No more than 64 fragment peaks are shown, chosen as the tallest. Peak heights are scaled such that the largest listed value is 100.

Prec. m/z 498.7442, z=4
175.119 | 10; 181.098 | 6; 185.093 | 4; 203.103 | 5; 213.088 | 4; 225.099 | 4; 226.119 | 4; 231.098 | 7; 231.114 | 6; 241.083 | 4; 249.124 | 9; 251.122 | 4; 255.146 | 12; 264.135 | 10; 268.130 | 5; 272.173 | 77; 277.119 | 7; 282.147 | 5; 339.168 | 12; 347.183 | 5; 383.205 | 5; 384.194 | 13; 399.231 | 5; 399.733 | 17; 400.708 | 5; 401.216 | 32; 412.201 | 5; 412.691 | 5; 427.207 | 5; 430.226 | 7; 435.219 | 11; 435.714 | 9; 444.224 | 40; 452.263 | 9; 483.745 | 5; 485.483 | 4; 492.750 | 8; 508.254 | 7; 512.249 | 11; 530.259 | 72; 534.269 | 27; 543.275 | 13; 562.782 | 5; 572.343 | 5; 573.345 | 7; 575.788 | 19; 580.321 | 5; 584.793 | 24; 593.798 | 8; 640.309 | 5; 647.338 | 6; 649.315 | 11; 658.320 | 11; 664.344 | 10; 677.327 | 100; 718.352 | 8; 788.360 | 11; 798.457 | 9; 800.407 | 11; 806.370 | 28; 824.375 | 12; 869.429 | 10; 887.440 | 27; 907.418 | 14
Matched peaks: 175.119 -> y1 +R, 272.173 -> y2 +P, 401.216 -> y3 +E, 530.259 -> y4 +E, 677.327 -> y5 +F, 339.168 -> y5++, 806.370 -> y6 +E, 907.418 -> y7 +T, 452.263 -> b4, 580.321 -> b5 +Q, 800.407 -> b7 +GY, 400.708 -> b7++, 887.440 -> b8 +S, 444.224 -> b8++, 492.750 -> b9++ +P, 543.275 -> b10++ +T, 593.798 -> b11++ +T, 658.320 -> b12++ +E, 255.146 -> y2-NH3, 383.205 -> y3-H2O, 512.249 -> y4-H2O, 788.360 -> y6-H2O, 869.429 -> b8-H2O, 435.219 -> b8-H2O++, 435.714 -> b8-NH3++, 483.745 -> b9-H2O++, 534.269 -> b10-H2O++, 584.793 -> b11-H2O++, 649.315 -> b12-H2O++, 185.093 -> internal-SP, 203.103 -> internal-TT, 213.088 -> internal-TE-H2O, 225.099 -> internal-SH, 231.098 -> internal-TE, 249.124 -> internal-EF-CO, 277.119 -> internal-EF
Assignment: KVSHQGYSPTTEFEEPR
Probability correct: 99%
Modified residues: none; Chemical formula: C87H130N24O30; Precursor error: +4.6 ppm; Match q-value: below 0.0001; Precursor neutral mass: 1990.948 Da

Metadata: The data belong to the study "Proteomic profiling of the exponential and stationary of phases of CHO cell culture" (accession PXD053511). Species sampled: Cricetulus griseus. Experimental condition: strain: CHO-K1GS (non-antibody producing); material: cell pellet; medium: CD FortiCHO with 4 mM L-glutamine; treatment: cycloheximide before harvest; dose: 100 µg/ml for 5 min; time: 96 h (exponential phase). The peptides result from digestion with trypsin. Note that the data were acquired on Orbitrap Eclipse with HCD fragmentation.